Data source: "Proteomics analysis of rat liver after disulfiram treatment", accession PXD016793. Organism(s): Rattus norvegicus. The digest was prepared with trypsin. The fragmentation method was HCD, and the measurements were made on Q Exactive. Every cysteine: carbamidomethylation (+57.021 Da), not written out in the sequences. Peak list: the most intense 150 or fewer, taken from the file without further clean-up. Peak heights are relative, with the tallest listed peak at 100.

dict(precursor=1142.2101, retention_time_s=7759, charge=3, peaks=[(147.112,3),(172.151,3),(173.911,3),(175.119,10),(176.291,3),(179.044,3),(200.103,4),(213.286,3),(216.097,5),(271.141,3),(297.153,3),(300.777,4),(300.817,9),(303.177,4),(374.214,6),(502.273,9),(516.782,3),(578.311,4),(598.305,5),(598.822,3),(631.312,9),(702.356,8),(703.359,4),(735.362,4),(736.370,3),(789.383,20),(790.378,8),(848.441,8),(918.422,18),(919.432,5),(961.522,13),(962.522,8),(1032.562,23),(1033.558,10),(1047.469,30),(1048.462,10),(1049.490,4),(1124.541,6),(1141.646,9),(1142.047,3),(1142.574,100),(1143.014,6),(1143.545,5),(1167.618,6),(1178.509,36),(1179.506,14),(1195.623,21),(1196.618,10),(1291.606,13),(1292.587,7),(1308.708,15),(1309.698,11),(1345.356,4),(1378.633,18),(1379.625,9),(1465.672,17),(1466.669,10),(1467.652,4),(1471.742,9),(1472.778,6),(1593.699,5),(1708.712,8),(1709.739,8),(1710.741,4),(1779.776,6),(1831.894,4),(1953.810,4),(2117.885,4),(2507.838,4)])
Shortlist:
  AFIHHELLAYLYSSADQSSLMEESAEQAQR: very high, 99%
Calculated mass: 3423.6041 Da; Precursor error: +1.3 ppm; Matched intensity: 58%; Bonds covered: 21 of 29; Protein's organism: Rattus norvegicus
Ions assigned:
  175.119 y1
  200.103 int. QA
  216.097 int. QS
  303.177 y2
  374.214 y3
  502.273 y4
  516.782 b9 2+
  631.312 y5
  702.356 y6
  703.359 y6 isotope
  735.362 b6
  736.370 b6 isotope
  789.383 y7
  848.441 b7
  918.422 y8
  919.432 y8 isotope
  961.522 b8
  962.522 b8 isotope
  1032.562 b9
  1033.558 b9 isotope
  1047.469 y9
  1178.509 y10
  1179.506 y10 isotope
  1195.623 b10
  1196.618 b10 isotope
  1291.606 y11
  1308.708 b11
  1378.633 y12
  1379.625 y12 isotope
  1465.672 y13
  1466.669 y13 isotope
  1593.699 y14
  1779.776 y16
  1831.894 b16